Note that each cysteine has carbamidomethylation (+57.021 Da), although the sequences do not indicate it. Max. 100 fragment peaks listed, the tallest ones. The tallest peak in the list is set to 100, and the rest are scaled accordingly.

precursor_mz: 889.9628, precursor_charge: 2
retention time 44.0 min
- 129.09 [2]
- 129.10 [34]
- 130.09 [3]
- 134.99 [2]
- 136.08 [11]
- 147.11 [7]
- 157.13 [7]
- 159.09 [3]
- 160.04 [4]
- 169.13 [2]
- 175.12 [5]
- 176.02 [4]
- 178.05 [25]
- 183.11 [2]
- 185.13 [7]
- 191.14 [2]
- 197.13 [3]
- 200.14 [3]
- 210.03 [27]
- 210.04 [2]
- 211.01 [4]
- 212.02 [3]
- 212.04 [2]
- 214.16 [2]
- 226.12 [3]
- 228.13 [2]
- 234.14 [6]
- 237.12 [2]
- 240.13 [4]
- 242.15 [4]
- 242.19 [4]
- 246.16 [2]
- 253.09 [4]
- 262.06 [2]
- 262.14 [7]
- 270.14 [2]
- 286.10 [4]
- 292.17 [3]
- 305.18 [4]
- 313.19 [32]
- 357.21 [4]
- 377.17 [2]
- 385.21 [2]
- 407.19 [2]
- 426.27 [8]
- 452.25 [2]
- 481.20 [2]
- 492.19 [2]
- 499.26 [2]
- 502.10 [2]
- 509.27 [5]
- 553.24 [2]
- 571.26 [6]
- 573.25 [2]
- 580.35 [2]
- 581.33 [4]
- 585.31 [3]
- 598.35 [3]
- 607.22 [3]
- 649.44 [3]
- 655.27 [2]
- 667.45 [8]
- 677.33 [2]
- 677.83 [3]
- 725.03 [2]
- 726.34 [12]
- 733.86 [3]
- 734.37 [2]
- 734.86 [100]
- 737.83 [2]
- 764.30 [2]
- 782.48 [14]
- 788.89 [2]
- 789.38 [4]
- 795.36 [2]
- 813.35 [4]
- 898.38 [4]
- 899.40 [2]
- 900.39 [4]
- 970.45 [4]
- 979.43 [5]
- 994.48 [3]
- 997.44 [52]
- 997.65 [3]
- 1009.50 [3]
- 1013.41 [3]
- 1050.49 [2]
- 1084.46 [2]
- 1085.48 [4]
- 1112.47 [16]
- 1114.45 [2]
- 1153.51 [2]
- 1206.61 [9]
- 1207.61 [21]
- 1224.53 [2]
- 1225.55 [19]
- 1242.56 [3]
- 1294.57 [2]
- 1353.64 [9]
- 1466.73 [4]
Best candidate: AIQLKLDPSSGCGFASK [high, 99%]
PTMs: only the fixed ones | Elemental formula: C77H127N21O25S | Cleavages seen: 13 of 16 | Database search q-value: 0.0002
Assigned peaks: 129.10 -> y1-H2O | 130.09 -> y1-NH3 | 147.11 -> y1 | 157.13 -> a2 | 185.13 -> b2 | 234.14 -> y2 | 305.18 -> y3 | 313.19 -> b3 | 357.21 -> KLD internal | 426.27 -> b4 | 452.25 -> y4 | 509.27 -> y5 | 649.44 -> b6-H2O | 667.45 -> b6 | 677.33 -> y13^2 | 677.83 -> y13^2 M+1 | 782.48 -> b7 | 788.89 -> y15-H2O^2 | 789.38 -> y15-NH3^2 | 813.35 -> y8 | 900.39 -> y9 | 979.43 -> y10-H2O | 997.44 -> y10 | 1112.47 -> y11 | 1225.55 -> y12 | 1353.64 -> y13 | 1466.73 -> y14

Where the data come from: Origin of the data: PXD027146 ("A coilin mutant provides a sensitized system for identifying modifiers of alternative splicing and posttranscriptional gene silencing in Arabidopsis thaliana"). The sample is from Arabidopsis thaliana. Conditions of this sample: strain: Col-0; material: seedlings; time: 2 weeks old. Cleaved with trypsin. The mass spectrometer used was Q Exactive, with HCD as the fragmentation method.